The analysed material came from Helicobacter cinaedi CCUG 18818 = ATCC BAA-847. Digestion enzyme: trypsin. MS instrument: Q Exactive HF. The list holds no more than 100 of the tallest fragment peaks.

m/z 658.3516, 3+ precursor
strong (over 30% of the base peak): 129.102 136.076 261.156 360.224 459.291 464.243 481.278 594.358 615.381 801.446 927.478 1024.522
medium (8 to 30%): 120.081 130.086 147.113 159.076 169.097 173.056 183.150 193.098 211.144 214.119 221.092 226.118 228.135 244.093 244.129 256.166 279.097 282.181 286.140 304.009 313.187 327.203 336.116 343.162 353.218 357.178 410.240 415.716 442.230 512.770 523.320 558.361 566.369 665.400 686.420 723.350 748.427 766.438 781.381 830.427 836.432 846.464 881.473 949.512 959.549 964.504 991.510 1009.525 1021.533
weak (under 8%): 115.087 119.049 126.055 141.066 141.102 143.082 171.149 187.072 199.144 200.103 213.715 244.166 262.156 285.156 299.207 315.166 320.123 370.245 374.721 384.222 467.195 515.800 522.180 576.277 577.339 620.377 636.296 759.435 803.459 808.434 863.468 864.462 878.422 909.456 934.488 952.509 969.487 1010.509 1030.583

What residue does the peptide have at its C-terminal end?
Lysine [K].

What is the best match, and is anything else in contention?
KQDFGFILPPPQSELEK
Probability: 98%

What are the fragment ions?
y1-H2O at 129.102, y8 at 927.478, y9 at 1024.522, y8++ at 464.243, b6 at 723.350, y7 at 830.427, b7 at 836.432, y9++ at 512.770, y1 at 147.113, Imm-F at 120.081, b8 at 949.512, y1-NH3 at 130.086, y7++ at 415.716, int. DFGF at 467.195, y8-H2O at 909.456, int. DFG at 320.123, b5 at 576.277, a7 at 808.434, int. PPPQSE at 636.296
Probable co-eluting peptide: APLAQIATNAGYDAGVVVNK/3 at m/z 658.02, with b2 at 169.097, y2 at 261.156, b3 at 282.181, b4 at 353.218, y3 at 360.224, y4 at 459.291, b5 at 481.278, y5 at 558.361, b6 at 594.358, y6 at 615.381, b7 at 665.400, y7 at 686.420, y8 at 801.446, y9 at 964.504, y10 at 1021.533